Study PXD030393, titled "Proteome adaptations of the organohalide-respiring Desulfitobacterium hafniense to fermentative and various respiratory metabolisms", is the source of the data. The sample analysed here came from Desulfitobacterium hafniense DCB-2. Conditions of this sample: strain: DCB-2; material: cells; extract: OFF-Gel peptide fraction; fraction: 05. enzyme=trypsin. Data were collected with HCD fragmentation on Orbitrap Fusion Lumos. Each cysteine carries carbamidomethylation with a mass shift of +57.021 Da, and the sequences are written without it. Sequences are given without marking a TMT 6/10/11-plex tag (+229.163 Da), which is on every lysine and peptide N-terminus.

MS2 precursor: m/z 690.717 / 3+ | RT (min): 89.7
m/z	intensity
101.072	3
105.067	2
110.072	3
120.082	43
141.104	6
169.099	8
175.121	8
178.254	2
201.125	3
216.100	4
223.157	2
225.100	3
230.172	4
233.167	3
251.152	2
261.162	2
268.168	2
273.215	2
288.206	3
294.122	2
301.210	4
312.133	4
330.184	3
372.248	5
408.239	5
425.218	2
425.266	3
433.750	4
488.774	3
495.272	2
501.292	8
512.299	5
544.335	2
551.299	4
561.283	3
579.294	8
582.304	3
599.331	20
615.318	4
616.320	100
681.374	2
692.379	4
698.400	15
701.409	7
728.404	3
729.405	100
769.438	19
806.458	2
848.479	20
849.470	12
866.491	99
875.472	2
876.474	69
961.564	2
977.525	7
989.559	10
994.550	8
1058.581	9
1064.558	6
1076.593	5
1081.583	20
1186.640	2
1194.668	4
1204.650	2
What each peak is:
616.320 b_4
729.405 b_5
866.491 y_8
876.474 b_6
120.082 imm F
848.479 y_8-H2O
599.331 y_5
1081.583 y_10
769.438 y_7
698.400 y_6
849.470 y_8-NH3
989.559 b_7
1058.581 b_8-H2O
169.099 PA internal
175.121 y_1
501.292 b_3
994.550 y_9
579.294 PAVSSH internal
701.409 a_5
977.525 y_9-NH3
1064.558 y_10-NH3
141.104 PA-CO internal
512.299 y_4
372.248 b_2
408.239 y_3-NH3
1076.593 b_8
433.750 y_8++
230.172 cleaved tag
301.210 b_1
1194.668 y_11
312.133 SSH internal
216.100 SQ internal
233.167 LF-CO internal
101.072 imm Q
110.072 imm H
582.304 y_5-NH3
425.266 y_3
288.206 y_2
201.125 LS internal
225.100 SH internal
488.774 y_9-H2O++
425.218 SSHI internal
268.168 PAV internal
251.152 HI internal
273.215 a_1
261.162 LF internal
961.564 a_7
495.272 y_4-NH3
681.374 y_6-NH3
1186.640 b_9-H2O
1204.650 b_9
294.122 SSH-H2O internal
223.157 HI-CO internal
Likeliest peptide: AAEDLFLSQPAVSSHIR (firm)
Elemental formula: C89[13C]4H149N24[15N]O28
Monoisotopic mass: 2069.1108 Da
Matched intensity: 96%
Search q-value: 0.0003
Protein match: Transcriptional regulator, LysR family (Dhaf_1148, B8G0Z2)
Protein positions: 21-37
Observed mass: 2069.129 Da
Order not fixed by the main ion series: none